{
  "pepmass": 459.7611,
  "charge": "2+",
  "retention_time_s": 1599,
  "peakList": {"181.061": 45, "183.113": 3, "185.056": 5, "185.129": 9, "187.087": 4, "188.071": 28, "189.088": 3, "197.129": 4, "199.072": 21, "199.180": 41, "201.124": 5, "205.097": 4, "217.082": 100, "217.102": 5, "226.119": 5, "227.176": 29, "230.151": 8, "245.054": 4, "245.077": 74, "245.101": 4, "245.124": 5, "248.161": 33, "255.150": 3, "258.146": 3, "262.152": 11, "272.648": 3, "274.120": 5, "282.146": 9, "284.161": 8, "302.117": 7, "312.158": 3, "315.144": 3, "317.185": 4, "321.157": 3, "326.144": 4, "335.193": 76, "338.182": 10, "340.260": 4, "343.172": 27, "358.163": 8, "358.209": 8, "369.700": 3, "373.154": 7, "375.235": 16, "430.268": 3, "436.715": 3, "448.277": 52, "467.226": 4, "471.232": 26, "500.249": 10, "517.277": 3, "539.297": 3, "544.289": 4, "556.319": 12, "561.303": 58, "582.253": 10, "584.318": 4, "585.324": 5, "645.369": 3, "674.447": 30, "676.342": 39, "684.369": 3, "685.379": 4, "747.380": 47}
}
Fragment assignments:
* 217.08 = a2
* 230.15 = y2-H2O
* 245.08 = b2
* 248.16 = y2
* 317.19 = y3-H2O
* 335.19 = y3
* 340.26 = internal LII
* 358.16 = b3
* 430.27 = y4-H2O
* 448.28 = y4
* 674.45 = y6
Plausible peptides:
* DELIISTK (0.99)
Modified residues: none
Chemical formula: C40H71N9O15
Intensity explained: 40%
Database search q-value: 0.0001
Residues the ladder does not order: D1-E2, T7-K8

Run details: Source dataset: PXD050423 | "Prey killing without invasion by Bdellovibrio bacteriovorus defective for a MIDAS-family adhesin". Recorded for this sample: organism: Escherichia coli prey with Bdellovibrio bacteriovorus predator; strain: B. bacteriovorus HD100 Δbd0875 on E. coli S17-1; material: empty bdelloplasts enriched by Percoll gradient; genotype: predator deletion of bd0875 (MIDAS adhesin). Digestion of the proteins employed trypsin. Precursors were fragmented using HCD; instrument: Q Exactive.